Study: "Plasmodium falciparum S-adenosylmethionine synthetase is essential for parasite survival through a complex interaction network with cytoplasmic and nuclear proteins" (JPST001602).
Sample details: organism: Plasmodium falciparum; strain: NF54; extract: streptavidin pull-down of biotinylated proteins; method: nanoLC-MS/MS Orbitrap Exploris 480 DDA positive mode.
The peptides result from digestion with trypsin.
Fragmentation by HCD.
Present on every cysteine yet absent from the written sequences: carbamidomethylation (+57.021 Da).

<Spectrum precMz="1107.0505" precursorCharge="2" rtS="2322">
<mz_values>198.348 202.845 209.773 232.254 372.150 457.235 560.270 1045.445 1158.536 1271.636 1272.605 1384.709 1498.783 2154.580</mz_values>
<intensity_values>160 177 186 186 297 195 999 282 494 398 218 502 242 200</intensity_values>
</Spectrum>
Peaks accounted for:
y5: 560.270
y9: 1045.445
y10 +L: 1158.536
y11 +L: 1271.636
y12 +L: 1384.709
b4: 372.150
Peptide call: GENAICAILLLENNQPSNDK (confidence 0.90)
Intensity explained: 66%; Cleavages seen: 6 of 19; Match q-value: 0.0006; Neutral mass: 2212.086 Da; Order taken from the database: G1-A4, I5-I8, E12-Q15, P16-K20